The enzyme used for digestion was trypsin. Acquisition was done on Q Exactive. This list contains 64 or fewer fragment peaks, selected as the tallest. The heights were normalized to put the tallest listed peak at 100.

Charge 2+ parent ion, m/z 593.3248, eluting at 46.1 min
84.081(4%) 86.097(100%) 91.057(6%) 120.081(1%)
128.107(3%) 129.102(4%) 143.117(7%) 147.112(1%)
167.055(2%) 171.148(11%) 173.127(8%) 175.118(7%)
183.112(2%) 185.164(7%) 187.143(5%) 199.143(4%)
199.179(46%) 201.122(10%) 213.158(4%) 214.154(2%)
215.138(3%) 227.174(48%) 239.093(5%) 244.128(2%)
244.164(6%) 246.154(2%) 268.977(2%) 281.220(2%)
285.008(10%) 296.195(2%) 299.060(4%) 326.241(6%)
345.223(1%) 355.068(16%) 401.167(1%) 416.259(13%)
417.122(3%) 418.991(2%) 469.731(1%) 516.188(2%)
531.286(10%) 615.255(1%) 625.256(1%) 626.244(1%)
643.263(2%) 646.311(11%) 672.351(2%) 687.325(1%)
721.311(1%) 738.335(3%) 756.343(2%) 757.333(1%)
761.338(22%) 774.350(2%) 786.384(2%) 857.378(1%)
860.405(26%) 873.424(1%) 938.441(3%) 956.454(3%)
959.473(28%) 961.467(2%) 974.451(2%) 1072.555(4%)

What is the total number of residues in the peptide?
Its length is 11 residues.

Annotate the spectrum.
y1 +R at 175.118, y2 +A at 246.154, y3 +V at 345.223, y4 +A at 416.259, y5 +D at 531.286, y6 +D at 646.311, y7 +D at 761.338, y8 +V at 860.405, y9 +V at 959.473, y10 +L at 1072.555, b2 +IL at 227.174, b3 +V at 326.241, a2 at 199.179, internal VV-CO at 171.148, internal LV-CO at 185.164, internal VV at 199.143, internal LV at 213.158, internal DDAV at 401.167, internal DDDA at 417.122, Imm-L/I at 86.097

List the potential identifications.
ILVVDDDAVAR - 0.99

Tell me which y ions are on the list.
y1, y2, y3, y4, y5, y6, y7, y8, y9 and y10.